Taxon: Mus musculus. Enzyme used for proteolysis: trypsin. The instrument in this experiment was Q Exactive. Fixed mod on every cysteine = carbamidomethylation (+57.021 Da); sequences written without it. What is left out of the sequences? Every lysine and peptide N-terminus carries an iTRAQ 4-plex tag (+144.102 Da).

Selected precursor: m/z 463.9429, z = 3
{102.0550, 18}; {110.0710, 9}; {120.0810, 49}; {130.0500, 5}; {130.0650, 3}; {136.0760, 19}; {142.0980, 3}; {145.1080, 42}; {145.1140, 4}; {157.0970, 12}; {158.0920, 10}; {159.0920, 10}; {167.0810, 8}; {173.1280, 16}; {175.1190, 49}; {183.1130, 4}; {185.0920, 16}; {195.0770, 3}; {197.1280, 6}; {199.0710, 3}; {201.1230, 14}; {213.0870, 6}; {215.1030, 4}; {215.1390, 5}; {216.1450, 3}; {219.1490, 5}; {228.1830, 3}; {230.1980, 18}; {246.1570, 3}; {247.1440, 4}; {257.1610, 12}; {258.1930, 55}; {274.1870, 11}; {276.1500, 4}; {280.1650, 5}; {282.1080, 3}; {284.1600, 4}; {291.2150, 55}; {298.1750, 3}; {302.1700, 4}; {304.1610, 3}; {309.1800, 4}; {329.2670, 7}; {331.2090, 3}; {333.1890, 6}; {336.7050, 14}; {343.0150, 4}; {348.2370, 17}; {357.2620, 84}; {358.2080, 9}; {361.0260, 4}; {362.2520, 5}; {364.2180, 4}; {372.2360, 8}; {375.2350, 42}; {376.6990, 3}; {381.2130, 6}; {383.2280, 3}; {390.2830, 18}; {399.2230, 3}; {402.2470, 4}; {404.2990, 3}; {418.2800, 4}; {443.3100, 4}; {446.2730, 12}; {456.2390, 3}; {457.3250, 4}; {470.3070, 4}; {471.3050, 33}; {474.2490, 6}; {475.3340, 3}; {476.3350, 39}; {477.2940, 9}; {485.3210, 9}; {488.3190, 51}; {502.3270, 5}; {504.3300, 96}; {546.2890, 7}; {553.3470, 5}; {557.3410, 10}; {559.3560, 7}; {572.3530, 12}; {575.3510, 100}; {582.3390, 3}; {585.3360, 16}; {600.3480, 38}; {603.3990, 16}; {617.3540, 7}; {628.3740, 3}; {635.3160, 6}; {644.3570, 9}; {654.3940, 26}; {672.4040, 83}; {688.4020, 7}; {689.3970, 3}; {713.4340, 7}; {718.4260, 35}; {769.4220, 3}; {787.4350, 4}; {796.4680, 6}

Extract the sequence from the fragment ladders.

Precursor: m/z 463.9429; charge: 3+; neutral mass: 1388.807 Da.

Reading from the C-terminal end, the y series starts at water plus a proton (19.018):
y1 175.1190: +156.1012 = R
y2 274.1870: +99.0680 = V
y3 375.2350: +101.0480 = T
y4 488.3190: +113.0840 = L/I
y5 575.3510: +87.0320 = S
y6 672.4040: +97.0530 = P
y7 787.4350: +115.0310 = D
Whole peptide (MH+) minus the last y ion: 602.38 = a gap that could be K(+144.10) + W, after taking off the terminal +144.10

Beginning at a proton (1.007), read the b ions from the N-terminus:
b1 258.1930: +257.1857 = L/I with the terminal +144.10
b2 357.2620: +99.0690 = V
b3 504.3300: +147.0680 = F
b4 603.3990: +99.0690 = V
b5 718.4260: +115.0270 = D

With a calculated mass of 1388.815 Da, IVFVDPSLTVR is the matched peptide. The steps do not tell L from I, so the letters chosen there are not shown by the ladders.

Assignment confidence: 0.99
Peak assignments: [(120.08, "Imm-F"), (145.11, "tag ion"), (157.10, "internal PS-CO"), (158.09, "y1-NH3"), (167.08, "internal PS-H2O"), (173.13, "internal SL-CO"), (175.12, "y1"), (183.11, "internal SL-H2O"), (185.09, "internal PS"), (197.13, "internal LT-H2O"), (201.12, "internal SL"), (213.09, "internal DP"), (215.10, "internal VD"), (215.14, "internal LT"), (219.15, "internal VF-CO"), (230.20, "a1"), (247.14, "internal VF"), (257.16, "y2-NH3"), (258.19, "b1"), (274.19, "y2"), (280.17, "internal PSL-H2O"), (284.16, "internal SLT-H2O"), (298.18, "internal PSL"), (302.17, "internal SLT"), (329.27, "a2"), (336.71, "y6(2+)"), (357.26, "b2"), (358.21, "y3-NH3"), (375.24, "y3"), (399.22, "internal PSLT"), (470.31, "y4-H2O"), (476.34, "a3"), (488.32, "y4"), (504.33, "b3"), (557.34, "y5-H2O"), (575.35, "y5"), (603.40, "b4"), (654.39, "y6-H2O"), (672.40, "y6"), (718.43, "b5"), (769.42, "y7-H2O"), (787.44, "y7")]